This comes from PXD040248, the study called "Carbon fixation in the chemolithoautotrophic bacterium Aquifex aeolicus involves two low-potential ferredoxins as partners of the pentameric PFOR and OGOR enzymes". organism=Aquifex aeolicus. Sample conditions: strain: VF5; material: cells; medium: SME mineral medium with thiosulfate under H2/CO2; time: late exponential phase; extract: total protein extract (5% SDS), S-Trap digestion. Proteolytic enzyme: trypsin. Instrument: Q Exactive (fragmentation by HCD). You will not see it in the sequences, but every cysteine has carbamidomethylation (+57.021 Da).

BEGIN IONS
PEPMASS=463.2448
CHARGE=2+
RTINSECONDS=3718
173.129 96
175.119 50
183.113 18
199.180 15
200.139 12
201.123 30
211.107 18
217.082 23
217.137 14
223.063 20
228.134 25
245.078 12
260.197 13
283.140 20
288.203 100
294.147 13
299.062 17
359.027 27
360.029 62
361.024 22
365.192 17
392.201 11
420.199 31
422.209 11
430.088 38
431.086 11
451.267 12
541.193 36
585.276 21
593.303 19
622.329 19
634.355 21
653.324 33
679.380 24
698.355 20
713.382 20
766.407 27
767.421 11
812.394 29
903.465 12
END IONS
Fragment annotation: [(294.147, "y2 +M(+15.99)K"), (422.209, "y3 +Q"), (585.276, "y4 +Y"), (698.355, "y5 +L"), (812.394, "y6 +N"), (228.134, "b2 +LN"), (634.355, "y5-CH4SO"), (211.107, "b2-NH3"), (200.139, "a2")]
Possible identities:
1) LNLYQM(+15.99)K 90%
Modifications: oxidation on M6; Molecular formula: C41H68N10O12S; Calculated monoisotopic mass: 924.4739 Da; Error: +1.2 ppm; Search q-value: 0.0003; From protein: Nitrogen regulatory protein P-II (aq_862, O67025); Position in protein: 4-10; Organism: Aquifex aeolicus